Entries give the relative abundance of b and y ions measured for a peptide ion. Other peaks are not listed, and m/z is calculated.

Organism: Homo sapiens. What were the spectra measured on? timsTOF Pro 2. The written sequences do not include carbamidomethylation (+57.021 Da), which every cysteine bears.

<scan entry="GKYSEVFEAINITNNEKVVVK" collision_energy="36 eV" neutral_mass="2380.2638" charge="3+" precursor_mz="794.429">
<mz>444.318 506.243 565.262 676.348 811.398 929.541 1030.589 1124.562 1143.673</mz>
<intensity>46.0 100.0 21.0 33.0 60.0 10.0 24.0 27.0 43.0</intensity>
<assignment>"y4" "b9^2" "b5" "b12^2" "b7" "y8" "y9" "b10" "y10"</assignment>
</scan>

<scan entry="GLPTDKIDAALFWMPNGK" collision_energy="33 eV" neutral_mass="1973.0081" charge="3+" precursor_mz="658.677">
<mz>415.230 491.764 546.270 612.335 714.880 725.419 732.350 745.895 803.408 879.418 902.459 914.459 982.520 992.502 1095.604 1242.673 1249.603</mz>
<intensity>100.0 50.7 78.8 32.9 10.3 41.1 28.1 7.5 33.6 15.1 52.7 6.8 50.7 8.2 17.1 15.1 17.8</intensity>
<assignment>"y4" "b10^2" "y5" "b6" "b13^2" "b7" "y6" "y13^2" "y14^2" "y7" "y16^2" "b17^2" "b10" "y8" "b11" "b12" "y11"</assignment>
</scan>

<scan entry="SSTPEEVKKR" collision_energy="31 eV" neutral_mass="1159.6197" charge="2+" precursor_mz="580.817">
<mz>303.214 431.309 502.214 530.377 631.257 659.420 730.325 788.462 885.515 986.515 986.563</mz>
<intensity>8.4 34.9 3.0 10.8 12.0 29.5 3.9 10.5 100.0 3.0 14.5</intensity>
<assignment>"y2" "y3" "b5" "y4" "b6" "y5" "b7" "y6" "y7" "b9" "y8"</assignment>
</scan>

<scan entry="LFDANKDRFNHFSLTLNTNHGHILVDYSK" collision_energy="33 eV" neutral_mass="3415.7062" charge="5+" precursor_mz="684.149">
<mz>234.145 397.208 512.235 584.809 611.304 611.304 679.834 692.354 724.388 749.376 796.884 804.389 805.918 837.472 956.500 960.490 960.492 974.531 1031.552 1125.059 1497.745</mz>
<intensity>33.3 100.0 77.8 48.9 50.0 32.2 12.2 44.4 48.9 40.0 30.0 12.2 48.9 30.0 25.6 31.1 12.2 25.6 12.2 26.7 57.8</intensity>
<assignment>"y2" "y3" "y4" "y10^2" "y5" "b10^2" "b11^2" "y12^2" "y6" "y13^2" "b13^2" "b7" "y14^2" "y7" "y17^2" "b8" "b16^2" "y8" "y9" "b19^2" "y13"</assignment>
</scan>

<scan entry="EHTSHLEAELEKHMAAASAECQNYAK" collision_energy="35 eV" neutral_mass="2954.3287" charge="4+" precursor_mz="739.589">
<mz>218.150 267.109 296.627 353.169 381.213 392.176 417.691 453.209 456.698 492.216 495.256 517.731 535.732 571.251 574.273 592.247 623.315 638.794 705.331 776.338 783.345 840.385 905.411 907.928 912.388 943.447 961.448 983.425 986.963 1022.481 1034.454 1061.488 1070.457 1087.003 1141.494 1167.018 1212.531 1276.580 1283.568 1414.609</mz>
<intensity>28.2 56.5 60.0 90.6 69.4 29.4 42.4 68.2 40.0 28.2 52.9 81.2 55.3 75.3 36.5 37.6 91.7 62.4 14.1 38.8 62.4 15.3 11.8 25.9 100.0 12.9 62.4 11.8 17.7 11.8 49.4 81.2 12.9 11.8 34.1 23.5 11.8 24.7 35.3 11.8</intensity>
<assignment>"y2" "b2" "b5^2" "b6^2" "y3" "y6^2" "b7^2" "b8^2" "y7^2" "y8^2" "y4" "b9^2" "y9^2" "y10^2" "b10^2" "b5" "y5" "b11^2" "b6" "y14^2" "y6" "y15^2" "b8" "b16^2" "y7" "b17^2" "y17^2" "y8" "b18^2" "b19^2" "b9" "y19^2" "y9" "b20^2" "y10" "b21^2" "y11" "b11" "y12" "y13"</assignment>
</scan>

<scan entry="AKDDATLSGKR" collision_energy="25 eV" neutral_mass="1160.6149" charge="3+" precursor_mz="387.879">
<mz>303.214 360.235 424.235 447.267 481.749 545.796 560.352 661.399 732.436 847.463</mz>
<intensity>81.2 40.6 65.6 53.1 100.0 45.3 82.8 96.9 32.8 42.2</intensity>
<assignment>"y2" "y3" "y8^2" "y4" "y9^2" "y10^2" "y5" "y6" "y7" "y8"</assignment>
</scan>

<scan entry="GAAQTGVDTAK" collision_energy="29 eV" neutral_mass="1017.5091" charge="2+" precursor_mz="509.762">
<mz>434.225 486.231 533.293 585.299 691.362 700.326 801.374 819.421</mz>
<intensity>33.7 9.9 40.6 66.4 11.9 24.8 100.0 32.7</intensity>
<assignment>"y4" "b6" "y5" "b7" "y7" "b8" "b9" "y8"</assignment>
</scan>

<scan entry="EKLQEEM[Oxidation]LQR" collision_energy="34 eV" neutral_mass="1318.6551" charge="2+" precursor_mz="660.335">
<mz>258.145 303.178 371.229 416.262 499.287 563.297 628.330 692.340 757.373 821.382 904.408 949.441 1062.525</mz>
<intensity>18.2 18.2 100.0 38.6 52.3 18.2 76.5 55.3 18.2 58.3 30.3 75.8 53.8</intensity>
<assignment>"b2" "y2" "b3" "y3" "b4" "y4" "b5" "y5" "b6" "y6" "b7" "y7" "y8"</assignment>
</scan>

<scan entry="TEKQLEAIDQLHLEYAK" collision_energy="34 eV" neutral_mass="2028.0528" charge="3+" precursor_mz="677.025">
<mz>359.193 380.703 381.213 400.711 487.251 501.274 510.256 514.767 558.788 600.335 615.330 623.340 650.848 715.370 729.378 760.399 760.409 771.912 800.415 835.941 873.483 899.989 1001.541 1028.526 1116.568 1229.652 1300.690 1429.732</mz>
<intensity>79.2 55.9 70.1 28.6 59.7 13.0 100.0 31.2 29.9 40.3 33.8 49.3 27.3 14.3 28.6 14.3 15.6 14.3 15.6 71.4 39.0 27.3 40.3 28.6 52.0 39.0 89.6 13.0</intensity>
<assignment>"b3" "y6^2" "y3" "b7^2" "b4" "y8^2" "y4" "b9^2" "y9^2" "b5" "y10^2" "y5" "y11^2" "y12^2" "b6" "y6" "b13^2" "y13^2" "b7" "y14^2" "y7" "y15^2" "y8" "b9" "y9" "y10" "y11" "y12"</assignment>
</scan>

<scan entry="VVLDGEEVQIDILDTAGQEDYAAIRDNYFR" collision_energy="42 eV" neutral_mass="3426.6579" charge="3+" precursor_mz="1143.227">
<mz>312.228 427.255 484.277 527.775 613.319 742.362 859.400 969.489 1002.956 1059.498 1230.095 1294.125 1408.180 1472.702 1501.212 1558.726</mz>
<intensity>93.0 38.6 63.1 82.5 50.9 79.0 79.0 17.5 93.0 21.1 52.6 49.1 96.5 17.5 93.0 100.0</intensity>
<assignment>"b3" "b4" "b5" "y8^2" "b6" "b7" "y14^2" "b9" "y17^2" "y18^2" "y21^2" "y22^2" "y24^2" "y25^2" "y26^2" "y27^2"</assignment>
</scan>

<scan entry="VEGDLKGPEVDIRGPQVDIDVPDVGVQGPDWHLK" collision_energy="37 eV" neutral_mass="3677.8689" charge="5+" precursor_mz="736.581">
<mz>229.118 397.256 398.211 398.714 401.167 426.722 490.751 514.251 583.335 618.330 642.346 675.844 698.362 699.367 724.370 795.415 796.420 852.436 895.476 980.495 1079.563 1107.563 1116.579 1136.585 1139.558 1252.642 1300.664 1350.198 1447.733</mz>
<intensity>64.3 11.9 11.9 92.9 100.0 50.0 34.5 47.6 45.2 89.3 11.9 57.1 84.5 58.3 14.3 58.3 28.6 61.9 78.6 29.8 34.5 53.6 25.0 54.8 16.7 11.9 14.3 73.8 56.0</intensity>
<assignment>"b2" "y3" "y6^2" "b8^2" "b4" "y7^2" "y8^2" "b5" "y4" "y11^2" "b6" "y12^2" "y5" "b7" "y13^2" "y6" "b8" "y7" "b17^2" "y8" "y9" "y20^2" "b21^2" "y10" "b11" "b12" "b25^2" "b26^2" "y13"</assignment>
</scan>